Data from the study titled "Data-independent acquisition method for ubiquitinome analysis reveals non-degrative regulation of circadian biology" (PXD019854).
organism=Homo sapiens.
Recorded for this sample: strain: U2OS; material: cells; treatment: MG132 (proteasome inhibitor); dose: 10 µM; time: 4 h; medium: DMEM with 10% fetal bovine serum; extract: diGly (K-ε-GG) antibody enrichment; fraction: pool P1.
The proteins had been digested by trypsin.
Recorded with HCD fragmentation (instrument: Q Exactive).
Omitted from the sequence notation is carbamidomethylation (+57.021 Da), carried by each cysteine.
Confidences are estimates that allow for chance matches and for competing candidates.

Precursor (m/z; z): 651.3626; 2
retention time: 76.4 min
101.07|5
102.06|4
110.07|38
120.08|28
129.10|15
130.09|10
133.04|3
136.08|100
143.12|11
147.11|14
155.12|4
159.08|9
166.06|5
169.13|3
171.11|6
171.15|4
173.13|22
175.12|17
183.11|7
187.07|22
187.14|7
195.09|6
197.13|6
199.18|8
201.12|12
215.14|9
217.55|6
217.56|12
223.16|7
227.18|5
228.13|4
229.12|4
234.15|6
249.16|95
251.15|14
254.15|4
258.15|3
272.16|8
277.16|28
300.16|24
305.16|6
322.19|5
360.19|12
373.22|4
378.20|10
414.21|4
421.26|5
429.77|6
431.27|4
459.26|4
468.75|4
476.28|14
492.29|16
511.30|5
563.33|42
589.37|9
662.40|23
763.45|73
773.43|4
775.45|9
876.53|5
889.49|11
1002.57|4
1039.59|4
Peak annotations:
129.10  y1-18
130.09  y1-17
147.11  y1
159.08  a2
187.07  b2
234.15  y2
272.16  a3
300.16  b3
459.26  y3-17
476.28  y3
589.37  y4
775.45  y5
889.49  y6
1002.57  y7
Candidates:
- DALLNWLK(+114.04)SK (confidence 0.99)
PTMs: a diglycine remnant of ubiquitin on K8
Error: -2.5 ppm
Share of listed intensity explained: 18%
Bond coverage: 8 of 9
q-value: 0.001
Protein match: Phosphatidylinositol 4,5-bisphosphate 3-kinase catalytic subunit delta isoform (PIK3CD, O00329)
Location: 853-862
Taxon: Homo sapiens
Order taken from the database: D1-A2